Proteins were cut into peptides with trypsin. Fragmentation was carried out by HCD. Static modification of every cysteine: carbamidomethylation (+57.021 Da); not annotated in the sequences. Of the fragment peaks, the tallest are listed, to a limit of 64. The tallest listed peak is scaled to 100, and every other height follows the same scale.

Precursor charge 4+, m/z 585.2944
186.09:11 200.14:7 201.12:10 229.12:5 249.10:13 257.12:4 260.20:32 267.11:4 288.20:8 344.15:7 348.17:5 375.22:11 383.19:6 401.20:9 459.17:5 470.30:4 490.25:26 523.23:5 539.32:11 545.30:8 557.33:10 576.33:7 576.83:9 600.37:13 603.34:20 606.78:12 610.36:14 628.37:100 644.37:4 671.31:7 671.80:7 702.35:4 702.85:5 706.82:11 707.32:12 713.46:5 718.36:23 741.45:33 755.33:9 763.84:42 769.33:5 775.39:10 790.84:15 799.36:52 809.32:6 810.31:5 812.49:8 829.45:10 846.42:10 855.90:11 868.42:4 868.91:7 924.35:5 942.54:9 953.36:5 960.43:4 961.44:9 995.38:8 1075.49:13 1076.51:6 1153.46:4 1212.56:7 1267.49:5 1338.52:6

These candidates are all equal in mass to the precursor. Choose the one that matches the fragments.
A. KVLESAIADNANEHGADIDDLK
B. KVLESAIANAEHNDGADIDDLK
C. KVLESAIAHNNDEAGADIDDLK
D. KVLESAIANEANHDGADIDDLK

B.

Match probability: 0.99
Peak labels:
internal-AN 186.09
internal-DI-CO 201.12
internal-DI 229.12
internal-EH-H2O 249.10
internal-ANA 257.12
y2+ 260.20
internal-EH 267.11
internal-DID 344.15
y3+ 375.22
internal-LESA 401.20
internal-DIDD 459.17
b4+ 470.30
y4+ 490.25
b5-H2O+ 539.32
b5+ 557.33
a6+ 600.37
y5+ 603.34
y11++ 606.78
b6-H2O+ 610.36
b6+ 628.37
y12++ 671.31
y13++ 706.82
y13++ isotope 707.32
a7+ 713.46
y6+ 718.36
b7+ 741.45
y14-NH3++ 755.33
y14++ 763.84
b15++ 775.39
y15-NH3++ 790.84
y15++ 799.36
b8+ 812.49
y8+ 846.42
y16++ 855.90
b17++ 868.42
b17++ isotope 868.91
y9+ 961.44
y10+ 1075.49
y11+ 1212.56